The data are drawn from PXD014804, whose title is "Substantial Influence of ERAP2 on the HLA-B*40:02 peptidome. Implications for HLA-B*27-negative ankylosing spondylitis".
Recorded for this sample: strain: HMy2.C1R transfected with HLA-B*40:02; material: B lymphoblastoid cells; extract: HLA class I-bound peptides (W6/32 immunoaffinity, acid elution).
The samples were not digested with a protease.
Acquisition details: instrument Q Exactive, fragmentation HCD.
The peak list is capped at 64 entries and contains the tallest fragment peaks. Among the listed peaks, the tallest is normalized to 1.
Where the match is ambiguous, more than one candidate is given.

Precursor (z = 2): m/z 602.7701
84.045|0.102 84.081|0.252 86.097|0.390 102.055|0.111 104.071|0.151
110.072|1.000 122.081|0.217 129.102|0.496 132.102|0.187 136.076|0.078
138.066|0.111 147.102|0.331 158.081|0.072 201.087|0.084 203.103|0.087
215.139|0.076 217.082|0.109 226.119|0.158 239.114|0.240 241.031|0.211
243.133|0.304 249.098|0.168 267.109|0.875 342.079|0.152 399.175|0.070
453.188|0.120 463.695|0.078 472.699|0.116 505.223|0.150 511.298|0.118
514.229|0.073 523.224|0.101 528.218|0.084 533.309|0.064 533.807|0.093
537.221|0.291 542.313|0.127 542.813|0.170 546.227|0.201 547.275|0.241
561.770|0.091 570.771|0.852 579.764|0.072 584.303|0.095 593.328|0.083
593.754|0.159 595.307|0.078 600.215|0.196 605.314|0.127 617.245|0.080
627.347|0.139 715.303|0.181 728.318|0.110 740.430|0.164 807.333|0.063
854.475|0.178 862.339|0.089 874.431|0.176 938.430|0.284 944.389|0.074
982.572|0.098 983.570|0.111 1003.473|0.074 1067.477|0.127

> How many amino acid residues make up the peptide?
It has 9 residues.

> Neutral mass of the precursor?
It comes to 1203.526 Da, via (m/z − 1.00728) × 2.

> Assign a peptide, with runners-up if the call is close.
1. HEWM[Oxidation]KSEEL	almost certain, 99%

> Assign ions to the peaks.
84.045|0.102 [imm. E-H2O] 84.081|0.252 [imm. K-NH3] 86.097|0.390 [imm. L/I] 102.055|0.111 [imm. E] 104.071|0.151 [?]
110.072|1.000 [imm. H] 122.081|0.217 [?] 129.102|0.496 [?] 132.102|0.187 [y1] 136.076|0.078 [?]
138.066|0.111 [?] 147.102|0.331 [?] 158.081|0.072 [?] 201.087|0.084 [?] 203.103|0.087 [?]
215.139|0.076 [?] 217.082|0.109 [internal-SE] 226.119|0.158 [?] 239.114|0.240 [a2] 241.031|0.211 [?]
243.133|0.304 [y2-H2O] 249.098|0.168 [b2-H2O] 267.109|0.875 [b2] 342.079|0.152 [?] 399.175|0.070 [b6-H2O++]
453.188|0.120 [b3] 463.695|0.078 [b7-H2O++] 472.699|0.116 [b7++] 505.223|0.150 [?] 511.298|0.118 [?]
514.229|0.073 [?] 523.224|0.101 [?] 528.218|0.084 [b8-H2O++] 533.309|0.064 [?] 533.807|0.093 [?]
537.221|0.291 [b8++] 542.313|0.127 [?] 542.813|0.170 [?] 546.227|0.201 [?] 547.275|0.241 [?]
561.770|0.091 [?] 570.771|0.852 [p-CH4SO++] 579.764|0.072 [?] 584.303|0.095 [?] 593.328|0.083 [?]
593.754|0.159 [?] 595.307|0.078 [?] 600.215|0.196 [?] 605.314|0.127 [y5] 617.245|0.080 [?]
627.347|0.139 [?] 715.303|0.181 [?] 728.318|0.110 [b5] 740.430|0.164 [?] 807.333|0.063 [?]
854.475|0.178 [?] 862.339|0.089 [?] 874.431|0.176 [y7-CH4SO] 938.430|0.284 [y7] 944.389|0.074 [b7]
982.572|0.098 [?] 983.570|0.111 [?] 1003.473|0.074 [y8-CH4SO] 1067.477|0.127 [y8]

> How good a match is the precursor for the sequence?
Compared with the calculated m/z (602.7688), the error amounts to +2.2 ppm.